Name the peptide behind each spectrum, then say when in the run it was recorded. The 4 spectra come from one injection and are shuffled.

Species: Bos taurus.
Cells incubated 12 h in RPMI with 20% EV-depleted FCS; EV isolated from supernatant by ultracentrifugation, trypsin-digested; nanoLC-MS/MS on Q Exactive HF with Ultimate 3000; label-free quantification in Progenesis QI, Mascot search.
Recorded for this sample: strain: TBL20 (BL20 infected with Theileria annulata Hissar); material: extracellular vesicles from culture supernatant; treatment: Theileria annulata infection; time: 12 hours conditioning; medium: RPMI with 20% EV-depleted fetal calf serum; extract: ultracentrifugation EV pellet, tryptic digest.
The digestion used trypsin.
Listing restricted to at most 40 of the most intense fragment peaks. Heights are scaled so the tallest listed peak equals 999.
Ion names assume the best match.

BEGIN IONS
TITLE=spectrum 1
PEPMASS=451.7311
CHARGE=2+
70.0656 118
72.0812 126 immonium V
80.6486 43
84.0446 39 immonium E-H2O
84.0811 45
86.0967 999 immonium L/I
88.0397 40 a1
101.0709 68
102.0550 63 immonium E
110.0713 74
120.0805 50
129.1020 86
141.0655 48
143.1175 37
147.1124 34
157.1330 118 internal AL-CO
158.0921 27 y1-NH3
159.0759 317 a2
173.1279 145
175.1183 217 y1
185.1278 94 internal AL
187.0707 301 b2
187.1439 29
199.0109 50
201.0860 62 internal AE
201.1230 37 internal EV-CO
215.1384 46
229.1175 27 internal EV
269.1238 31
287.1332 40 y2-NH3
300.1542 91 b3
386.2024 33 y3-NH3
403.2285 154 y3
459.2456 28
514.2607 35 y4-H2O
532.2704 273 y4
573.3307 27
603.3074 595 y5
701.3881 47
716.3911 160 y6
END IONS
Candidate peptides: {"DALAEVER": 0.99}
Elution time: 37.0 minutes

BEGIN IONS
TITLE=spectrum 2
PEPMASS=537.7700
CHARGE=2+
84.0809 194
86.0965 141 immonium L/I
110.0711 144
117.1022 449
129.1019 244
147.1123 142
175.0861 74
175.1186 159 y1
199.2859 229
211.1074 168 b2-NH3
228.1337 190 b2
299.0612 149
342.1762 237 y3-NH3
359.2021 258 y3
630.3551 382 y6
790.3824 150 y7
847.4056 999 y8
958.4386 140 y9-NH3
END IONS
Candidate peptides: {"VQGC(+57.02)GTLPSR": 0.99}
Elution time: 25.5 minutes

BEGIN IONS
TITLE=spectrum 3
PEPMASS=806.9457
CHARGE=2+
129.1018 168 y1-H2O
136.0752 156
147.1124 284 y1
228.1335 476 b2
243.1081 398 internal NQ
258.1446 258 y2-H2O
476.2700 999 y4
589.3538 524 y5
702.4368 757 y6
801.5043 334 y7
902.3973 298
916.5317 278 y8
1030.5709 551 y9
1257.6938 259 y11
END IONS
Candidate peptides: {"LNQNLNDVLISLEK": 0.99}
Elution time: 65.0 minutes

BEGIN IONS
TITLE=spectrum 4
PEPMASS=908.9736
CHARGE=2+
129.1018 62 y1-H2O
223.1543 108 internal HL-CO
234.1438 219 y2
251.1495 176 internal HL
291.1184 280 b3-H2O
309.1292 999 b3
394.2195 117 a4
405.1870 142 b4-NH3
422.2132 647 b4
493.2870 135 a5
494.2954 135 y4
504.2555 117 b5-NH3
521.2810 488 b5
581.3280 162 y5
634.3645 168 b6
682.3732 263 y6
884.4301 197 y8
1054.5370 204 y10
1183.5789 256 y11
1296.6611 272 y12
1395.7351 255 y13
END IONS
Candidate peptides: {"NGHLVIEGISDTSFLSK": 0.99}
Elution time: 56.0 minutes